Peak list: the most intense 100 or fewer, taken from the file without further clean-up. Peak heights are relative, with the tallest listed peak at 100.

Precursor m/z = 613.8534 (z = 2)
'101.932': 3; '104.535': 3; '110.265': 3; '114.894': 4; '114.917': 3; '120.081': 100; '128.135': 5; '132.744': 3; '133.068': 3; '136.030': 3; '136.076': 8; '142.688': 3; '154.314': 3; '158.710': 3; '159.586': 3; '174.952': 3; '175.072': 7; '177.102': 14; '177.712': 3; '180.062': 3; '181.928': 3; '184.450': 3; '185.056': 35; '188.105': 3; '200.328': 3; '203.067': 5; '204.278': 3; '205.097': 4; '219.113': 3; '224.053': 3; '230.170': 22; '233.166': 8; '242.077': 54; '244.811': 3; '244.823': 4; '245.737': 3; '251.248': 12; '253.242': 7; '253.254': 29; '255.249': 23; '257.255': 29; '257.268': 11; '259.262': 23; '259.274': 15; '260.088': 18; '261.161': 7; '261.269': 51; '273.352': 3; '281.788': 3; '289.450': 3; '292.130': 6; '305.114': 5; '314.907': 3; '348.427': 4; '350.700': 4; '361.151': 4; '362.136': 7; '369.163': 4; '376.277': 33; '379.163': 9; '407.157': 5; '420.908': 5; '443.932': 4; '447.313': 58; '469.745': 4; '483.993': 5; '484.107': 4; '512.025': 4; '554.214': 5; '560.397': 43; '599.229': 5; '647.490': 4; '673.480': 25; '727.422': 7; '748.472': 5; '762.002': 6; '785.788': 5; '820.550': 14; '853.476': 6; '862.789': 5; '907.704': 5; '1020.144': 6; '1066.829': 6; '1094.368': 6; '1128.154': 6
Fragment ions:
376.277: y1 +K(tmt)
447.313: y2 +A
560.397: y3 +L
673.480: y4 +I
820.550: y5 +F
203.067: b2 +DS
260.088: b3 +G
407.157: b4 +F
185.056: b2-H2O
242.077: b3-H2O
175.072: a2
379.163: a4
177.102: internal GF-CO
205.097: internal GF
233.166: internal FI-CO
261.161: internal FI
292.130: internal SGF
120.081: imm. F
230.170: cleaved tag
128.135: reporter ion
Matches:
* DSGFFILAK(tmt), probability 99%
Chemical formula: C56[13C]4H92N11[15N]O15 | Calculated mass: 1225.6910 Da | Error: +1.0 ppm | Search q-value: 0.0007 | Stretches of unproven order: D1-S2

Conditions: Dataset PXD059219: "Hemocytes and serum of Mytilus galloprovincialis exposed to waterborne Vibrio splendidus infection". Source organism: Mytilus galloprovincialis. Sample conditions: run type: fraction series; material: hemocytes; tmt mix: 5 control and 5 Vibrio splendidus infected pools; fraction: high pH fraction 5. Proteolysis: trypsin. The instrument in this experiment was LTQ Orbitrap Elite.